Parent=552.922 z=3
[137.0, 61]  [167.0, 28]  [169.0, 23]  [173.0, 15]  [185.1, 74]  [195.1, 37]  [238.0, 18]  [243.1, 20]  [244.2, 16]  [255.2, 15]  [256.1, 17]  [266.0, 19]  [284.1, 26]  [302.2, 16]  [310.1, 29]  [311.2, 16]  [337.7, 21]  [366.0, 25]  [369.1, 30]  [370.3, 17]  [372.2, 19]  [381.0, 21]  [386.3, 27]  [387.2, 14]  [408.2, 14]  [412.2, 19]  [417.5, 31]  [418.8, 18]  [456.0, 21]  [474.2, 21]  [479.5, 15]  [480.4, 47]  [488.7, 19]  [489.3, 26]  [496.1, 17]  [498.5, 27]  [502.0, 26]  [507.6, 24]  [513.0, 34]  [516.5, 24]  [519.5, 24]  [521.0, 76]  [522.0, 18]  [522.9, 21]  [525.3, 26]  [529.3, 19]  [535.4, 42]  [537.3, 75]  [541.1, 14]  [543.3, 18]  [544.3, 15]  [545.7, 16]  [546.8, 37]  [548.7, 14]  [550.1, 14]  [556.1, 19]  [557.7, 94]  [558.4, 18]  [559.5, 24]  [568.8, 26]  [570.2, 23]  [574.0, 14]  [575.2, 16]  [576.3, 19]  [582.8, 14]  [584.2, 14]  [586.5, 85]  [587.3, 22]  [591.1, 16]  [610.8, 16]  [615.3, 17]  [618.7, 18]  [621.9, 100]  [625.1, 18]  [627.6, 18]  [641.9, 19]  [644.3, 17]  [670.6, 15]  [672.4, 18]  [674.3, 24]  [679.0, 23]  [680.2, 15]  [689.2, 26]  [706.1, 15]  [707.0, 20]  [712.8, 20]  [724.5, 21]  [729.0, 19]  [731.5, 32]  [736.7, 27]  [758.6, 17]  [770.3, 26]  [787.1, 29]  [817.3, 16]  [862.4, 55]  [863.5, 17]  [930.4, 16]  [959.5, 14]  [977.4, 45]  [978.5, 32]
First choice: EGDLAGHDMGHESK[Label:13C(6)15N(2)]R[Label:13C(6)15N(4)] (0.99)
Elemental formula: C53[13C]12H103N17[15N]6O25S; Source protein: Dachshund homolog 1 (DACH1, Q9UI36); Location: 556-570; Species: Homo sapiens; Neutral mass: 1655.744 Da; Order not shown by the fragments: E1-D3, S13-K14
Explained peaks:
169.0: b2-H2O+
185.1: y1+
284.1: b3-H2O+
302.2: b3+
408.2: y3+
417.5: b12+++
489.3: y8++
525.3: b6-H2O+
537.3: y4+
543.3: b6+
557.7: y9++
586.5: y10++
621.9: y11++
674.3: y5+
731.5: y6+
862.4: y7+
863.5: y7+ isotope
977.4: y8+
978.5: y8+ isotope

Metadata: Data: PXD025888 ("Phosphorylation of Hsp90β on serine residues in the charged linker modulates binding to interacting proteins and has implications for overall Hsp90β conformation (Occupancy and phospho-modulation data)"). Source species: Homo sapiens. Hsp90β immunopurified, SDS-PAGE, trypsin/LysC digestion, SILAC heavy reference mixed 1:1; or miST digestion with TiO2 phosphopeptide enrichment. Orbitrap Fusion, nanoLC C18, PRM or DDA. Instrument = Orbitrap Fusion. Expect fragment mass errors of up to 0.5 m/z.